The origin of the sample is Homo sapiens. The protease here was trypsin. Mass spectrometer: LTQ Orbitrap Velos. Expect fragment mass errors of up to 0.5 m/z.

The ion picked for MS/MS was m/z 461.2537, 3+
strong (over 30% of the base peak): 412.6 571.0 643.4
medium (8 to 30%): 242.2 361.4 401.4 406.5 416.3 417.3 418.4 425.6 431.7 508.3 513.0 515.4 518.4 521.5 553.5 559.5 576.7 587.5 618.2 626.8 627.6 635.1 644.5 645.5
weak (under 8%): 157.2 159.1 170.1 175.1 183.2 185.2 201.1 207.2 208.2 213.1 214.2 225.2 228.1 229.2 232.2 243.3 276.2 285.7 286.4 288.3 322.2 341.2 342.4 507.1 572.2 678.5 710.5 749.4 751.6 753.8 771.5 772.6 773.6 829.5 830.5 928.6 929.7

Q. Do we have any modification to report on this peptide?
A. Yes. Present: carbamidomethylation on E6.

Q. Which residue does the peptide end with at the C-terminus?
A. Lysine [K].

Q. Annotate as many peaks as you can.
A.
242.2,b2+
322.2,y5++
341.2,b3+
361.4,b6-H2O++
406.5,y6-H2O++
521.5,y8++
553.5,b5+
571.0,y9++
635.1,y10++
643.4,y5+
829.5,y6+
830.5,y6+ iso1
928.6,y7+
929.7,y7+ iso1

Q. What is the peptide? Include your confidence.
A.
1. IQVLVE[Carbamidomethyl]PDHFK (90%)

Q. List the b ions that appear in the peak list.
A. b2, b3 and b5.

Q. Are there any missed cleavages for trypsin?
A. No missed cleavages.